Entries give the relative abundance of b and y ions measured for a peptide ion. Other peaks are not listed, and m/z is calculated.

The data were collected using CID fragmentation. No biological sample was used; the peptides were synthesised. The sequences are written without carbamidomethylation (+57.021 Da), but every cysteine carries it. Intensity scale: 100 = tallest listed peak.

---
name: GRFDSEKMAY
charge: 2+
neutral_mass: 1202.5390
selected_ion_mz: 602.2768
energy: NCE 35
mz_array: [182.081,214.130,253.118,384.159,410.701,476.225,512.254,563.257,692.300,728.328,820.395,951.435,990.424,1022.472]
intensity_array: [3,1,7,5,6,86,100,6,30,8,45,7,2,1]
assignment: ["y1","b2","y2","y3","b7^2","b4","y4","b5","b6","y6","b7","b8","y8","b9"]

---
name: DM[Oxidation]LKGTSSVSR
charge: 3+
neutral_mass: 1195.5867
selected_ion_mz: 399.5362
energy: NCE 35
mz_array: [175.119,181.113,224.629,262.151,263.070,268.145,331.663,361.219,376.154,411.227,418.695,448.251,468.229,535.283,662.318,693.353,749.350,836.382]
intensity_array: [7,4,11,52,28,15,17,67,39,13,4,41,100,17,13,4,7,4]
assignment: ["y1","y3^2","y4^2","y2","b2","y5^2","b6^2","y3","b3","y8^2","b8^2","y4","b9^2","y5","b6","y7","b7","b8"]

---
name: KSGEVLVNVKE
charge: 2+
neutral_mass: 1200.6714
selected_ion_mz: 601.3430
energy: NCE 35
mz_array: [216.134,276.155,357.213,375.224,400.747,402.198,414.235,463.769,489.267,501.267,527.816,537.295,588.335,614.351,701.419,713.419,800.488,827.462,926.531,929.530,986.552,1054.625,1073.584]
intensity_array: [2,20,2,6,2,4,2,3,20,12,8,9,10,15,15,33,11,28,100,2,11,6,42]
assignment: ["b2","y2","b7^2","y3","y7^2","b4","b8^2","b9^2","y4","b5","b10^2","y10^2","y5","b6","y6","b7","y7","b8","b9","y8","y9","b10","y10"]

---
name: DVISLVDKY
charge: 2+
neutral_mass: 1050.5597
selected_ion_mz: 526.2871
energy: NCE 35
mz_array: [182.081,215.103,310.176,328.187,415.219,419.239,425.203,435.750,627.371,637.356,724.388,742.398,837.472,870.493]
intensity_array: [32,25,8,18,8,16,18,10,25,9,56,12,50,100]
assignment: ["y1","b2","y2","b3","b4","y7^2","y3","b8^2","b6","y5","y6","b7","y7","b8"]

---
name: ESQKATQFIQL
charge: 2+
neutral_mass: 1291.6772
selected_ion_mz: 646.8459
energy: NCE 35
mz_array: [217.082,260.160,272.640,323.164,345.140,373.245,387.193,460.727,473.235,474.779,517.269,520.313,538.809,544.273,581.299,582.325,749.419,773.379,820.456,920.447,948.551,1033.531,1161.590]
intensity_array: [2,35,3,11,2,12,4,6,10,10,32,30,7,12,100,4,10,33,5,27,5,93,1]
assignment: ["b2","y2","b5^2","b6^2","b3","y3","b7^2","b8^2","b4","y8^2","b9^2","y4","y9^2","b5","b10^2","y10^2","y6","b7","y7","b8","y8","b9","b10"]

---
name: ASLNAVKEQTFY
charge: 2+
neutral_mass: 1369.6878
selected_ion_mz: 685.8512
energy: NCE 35
mz_array: [272.160,329.150,386.203,407.227,408.200,430.197,457.241,471.256,493.253,521.780,550.275,556.309,558.256,595.314,606.817,650.333,813.446,815.393,914.462,941.505,985.499,1042.553,1099.542,1189.621]
intensity_array: [2,45,12,1,3,18,23,4,5,42,7,65,12,100,21,18,16,82,66,55,20,86,14,15]
assignment: ["b3","y2","b4","b8^2","y6^2","y3","b5","b9^2","y8^2","b10^2","y9^2","b6","y4","b11^2","y10^2","y11^2","b8","y6","y7","b9","y8","b10","y9","b11"]

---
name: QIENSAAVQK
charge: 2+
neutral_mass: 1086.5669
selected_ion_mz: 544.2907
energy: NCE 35
mz_array: [242.150,258.661,275.171,359.198,371.193,374.240,423.719,445.277,480.261,485.235,516.314,572.267,603.346,643.305,714.342,717.389,813.410,846.432,941.469,959.516]
intensity_array: [13,1,15,1,7,11,11,22,100,2,21,4,14,3,1,24,7,18,10,2]
assignment: ["b2","y5^2","y2","y7^2","b3","y3","y8^2","y4","y9^2","b4","y5","b5","y6","b6","b7","y7","b8","y8","b9","y9"]

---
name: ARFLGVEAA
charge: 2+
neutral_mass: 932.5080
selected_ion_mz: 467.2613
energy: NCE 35
mz_array: [161.092,228.146,290.135,322.698,375.214,387.219,389.203,422.737,431.743,446.225,488.298,545.319,644.388,706.377,773.430,844.468]
intensity_array: [6,1,10,1,1,7,1,100,2,7,6,2,30,2,23,4]
assignment: ["y2","b2","y3","b6^2","b3","b7^2","y4","b8^2","y8^2","y5","b4","b5","b6","y7","b7","b8"]

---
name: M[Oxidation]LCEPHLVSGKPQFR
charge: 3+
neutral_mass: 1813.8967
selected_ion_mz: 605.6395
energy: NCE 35
mz_array: [261.127,274.153,392.659,410.227,421.157,449.202,450.246,459.761,498.736,516.303,542.252,547.299,550.200,570.762,584.833,633.359,634.810,675.394,697.881,732.415,777.896,784.312,819.447,820.900,834.438,918.516,996.464]
intensity_array: [6,1,3,4,5,3,5,5,8,4,3,10,5,6,85,33,6,1,17,2,100,1,5,4,11,2,2]
assignment: ["b2","y4^2","b6^2","y7^2","b3","b7^2","y3","y8^2","b8^2","y9^2","b9^2","y4","b4","b10^2","y10^2","y11^2","b11^2","y5","y12^2","y6","y13^2","b6","y7","b14^2","y14^2","y8","b8"]

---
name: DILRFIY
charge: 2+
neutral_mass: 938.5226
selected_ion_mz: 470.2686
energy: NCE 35
mz_array: [182.081,229.118,295.165,342.202,356.213,379.732,442.234,498.303,598.335,645.372,711.419,758.456]
intensity_array: [46,17,3,4,2,24,11,4,8,4,50,100]
assignment: ["y1","b2","y2","b3","y5^2","b6^2","y3","b4","y4","b5","y5","b6"]

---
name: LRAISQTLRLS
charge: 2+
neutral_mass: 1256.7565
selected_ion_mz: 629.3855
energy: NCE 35
mz_array: [219.134,270.192,271.176,341.230,359.216,375.235,385.730,402.732,442.272,454.314,459.274,488.319,494.793,520.322,541.346,572.844,576.864,589.367,669.404,717.425,770.452,804.457,883.536,917.541,988.579,1039.637]
intensity_array: [2,8,1,5,1,6,2,1,2,10,2,8,3,100,6,51,37,8,9,6,12,23,14,13,41,1]
assignment: ["y2","b2","b5^2","b3","y6^2","y3","b7^2","y7^2","b8^2","b4","y8^2","y4","y9^2","b9^2","b5","y10^2","b10^2","y5","b6","y6","b7","y7","b8","y8","y9","b9"]

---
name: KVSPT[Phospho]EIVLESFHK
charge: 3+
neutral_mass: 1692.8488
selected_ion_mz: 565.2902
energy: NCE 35
mz_array: [228.171,259.640,284.172,297.138,315.203,324.161,361.660,380.703,412.255,418.202,430.237,431.240,467.736,486.779,518.272,524.278,551.301,588.799,593.269,632.315,641.808,647.315,690.334,705.849,722.312,733.850,760.399,774.379,783.384,835.396,859.467,934.465,972.551,1047.549,1101.594,1176.591]
intensity_array: [10,4,9,3,29,3,2,38,2,22,46,18,13,9,44,5,23,5,18,7,27,74,26,5,22,91,100,31,49,59,35,34,3,2,1,1]
assignment: ["b2","y4^2","y2","b5^2","b3","y5^2","b6^2","y6^2","b4","b7^2","y7^2","y3","b8^2","y8^2","y4","b9^2","y9^2","b10^2","b5","b11^2","y10^2","y5","y11^2","b12^2","b6","y12^2","y6","b13^2","y13^2","b7","y7","b8","y8","b9","y9","b10"]